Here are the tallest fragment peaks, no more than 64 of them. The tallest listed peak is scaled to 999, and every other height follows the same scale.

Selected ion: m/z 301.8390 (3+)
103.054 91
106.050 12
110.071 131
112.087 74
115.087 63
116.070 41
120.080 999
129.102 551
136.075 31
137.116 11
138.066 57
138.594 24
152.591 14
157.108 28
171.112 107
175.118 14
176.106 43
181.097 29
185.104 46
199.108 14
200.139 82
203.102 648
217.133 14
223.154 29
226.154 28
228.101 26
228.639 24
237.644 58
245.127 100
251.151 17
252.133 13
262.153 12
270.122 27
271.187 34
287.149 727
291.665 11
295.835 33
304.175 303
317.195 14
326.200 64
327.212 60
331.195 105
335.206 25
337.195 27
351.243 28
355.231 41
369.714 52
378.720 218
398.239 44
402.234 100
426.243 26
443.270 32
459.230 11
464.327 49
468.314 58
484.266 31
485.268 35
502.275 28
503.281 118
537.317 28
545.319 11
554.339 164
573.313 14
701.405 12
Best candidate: FRPTAKPS
Confidence: very strong
Modifications: none
Elemental formula: C41H66N12O11
Protein match: Probable ATP-dependent RNA helicase DDX56 (DDX56, Q9NY93)
Interpreted peaks: 106.05 (y1), 112.09 (immonium R-NH3), 120.08 (immonium F), 152.59 (b2^2), 171.11 (internal PT-CO), 181.10 (internal PT-H2O), 199.11 (internal PT), 200.14 (internal AK), 203.10 (y2), 226.15 (internal KP), 287.15 (b2-NH3), 291.67 (y6-H2O^2), 295.84 (parent-H2O^3), 304.18 (b2), 331.20 (y3), 369.71 (y7-H2O^2), 378.72 (y7^2), 398.24 (internal PTAK), 402.23 (y4), 426.24 (internal RPTA), 484.27 (b4-H2O), 485.27 (y5-H2O), 502.28 (b4), 503.28 (y5), 545.32 (a5), 573.31 (b5), 701.41 (b6)

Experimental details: The sample material stems from Homo sapiens. Sample details: extract: whole proteome; method: triplex SILAC (light/medium/heavy), basic reversed-phase fractionation, Q Exactive; silac mix: light lenalidomide 1 uM, medium lenalidomide 10 uM, heavy DMSO; fraction: 18. Fragmentation used: HCD.